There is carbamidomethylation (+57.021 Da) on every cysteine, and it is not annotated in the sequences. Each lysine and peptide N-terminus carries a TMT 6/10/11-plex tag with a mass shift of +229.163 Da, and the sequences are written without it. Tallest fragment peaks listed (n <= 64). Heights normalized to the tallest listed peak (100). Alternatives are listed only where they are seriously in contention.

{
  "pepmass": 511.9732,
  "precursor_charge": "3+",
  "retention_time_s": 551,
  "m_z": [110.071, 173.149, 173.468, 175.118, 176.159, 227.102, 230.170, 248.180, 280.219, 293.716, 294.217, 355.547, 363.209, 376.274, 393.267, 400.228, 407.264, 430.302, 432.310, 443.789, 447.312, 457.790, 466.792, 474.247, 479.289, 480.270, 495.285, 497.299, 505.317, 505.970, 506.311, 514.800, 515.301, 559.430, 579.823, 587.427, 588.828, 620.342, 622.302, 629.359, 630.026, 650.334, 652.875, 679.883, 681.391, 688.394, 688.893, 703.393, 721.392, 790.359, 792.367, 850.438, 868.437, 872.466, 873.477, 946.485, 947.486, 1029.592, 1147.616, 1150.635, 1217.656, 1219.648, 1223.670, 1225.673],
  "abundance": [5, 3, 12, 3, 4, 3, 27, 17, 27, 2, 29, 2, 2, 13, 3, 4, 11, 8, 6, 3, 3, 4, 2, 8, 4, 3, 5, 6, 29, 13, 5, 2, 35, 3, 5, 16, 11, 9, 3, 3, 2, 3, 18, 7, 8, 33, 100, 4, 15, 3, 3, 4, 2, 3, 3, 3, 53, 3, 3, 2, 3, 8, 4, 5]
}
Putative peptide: KPETN[Deamidated]EK (prob. 0.99)
PTMs: deamidation on N5
Formula: C59[13C]12H119N12[15N]3O21
Protein: RRM domain-containing protein (CTHT_0034440, G0S6C7)
Measured neutral mass: 1532.898 Da
Identified fragments:
* 230.170 = tag ion
* 294.217 = b1++
* 376.274 = y1+
* 407.264 = b3++
* 457.790 = b4++
* 474.247 = y6++
* 505.317 = y2+
* 505.970 = p-H2O+++
* 515.301 = b5++
* 559.430 = a1+
* 579.823 = b6++
* 587.427 = b1+
* 620.342 = y3+
* 721.392 = y4+
* 850.438 = y5+
* 947.486 = y6+
* 1029.592 = b5+

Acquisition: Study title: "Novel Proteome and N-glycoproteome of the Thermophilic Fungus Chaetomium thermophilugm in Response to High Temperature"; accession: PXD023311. This sample is of Thermochaetoides thermophila origin. Recorded for this sample: strain: CGMCC 3.17990; material: mycelium; medium: CCM medium; time: 3 days growth; temperature: 30, 50 and 55 °C mixed in one TMT set; fraction: 10. The protease used was trypsin. The measurements used Q Exactive Plus as the mass spectrometer and HCD for fragmentation.